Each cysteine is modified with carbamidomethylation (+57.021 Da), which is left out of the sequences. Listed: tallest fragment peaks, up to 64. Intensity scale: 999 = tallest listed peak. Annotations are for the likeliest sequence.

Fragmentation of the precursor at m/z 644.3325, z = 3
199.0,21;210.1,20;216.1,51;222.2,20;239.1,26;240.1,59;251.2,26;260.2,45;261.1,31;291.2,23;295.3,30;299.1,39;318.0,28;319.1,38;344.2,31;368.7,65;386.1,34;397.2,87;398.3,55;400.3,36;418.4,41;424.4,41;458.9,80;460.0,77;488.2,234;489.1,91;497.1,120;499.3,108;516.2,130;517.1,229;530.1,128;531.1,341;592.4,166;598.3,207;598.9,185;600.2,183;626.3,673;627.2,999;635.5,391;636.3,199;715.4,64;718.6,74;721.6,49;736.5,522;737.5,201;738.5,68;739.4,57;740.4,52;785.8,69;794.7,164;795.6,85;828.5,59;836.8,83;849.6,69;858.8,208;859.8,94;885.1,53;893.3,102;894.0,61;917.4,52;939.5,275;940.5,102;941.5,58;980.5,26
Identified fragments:
- 216.1: b2
- 260.2: y2
- 344.2: b3
- 397.2: y3
- 497.1: y8++
- 530.1: y13+++
- 598.3: b10++ or y10++
- 736.5: y6
- 794.7: y13++
- 836.8: b14++
- 858.8: y14++
- 893.3: b15++
- 939.5: b8
- 940.5: b8 isotope
Match: SQKEEISDQKPIEHIK, carrying a sodium ion in place of a proton (+21.982 Da) at an undetermined site
Confidence: strong

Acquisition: Species of origin: Saccharomyces cerevisiae. Sample conditions: material: Snf2-GFP affinity purification; extract: GFP nanobody pull-down, in-gel trypsin digest. Proteolysis: trypsin. MS used: Orbitrap Fusion. Fragment tolerance: 0.5 m/z.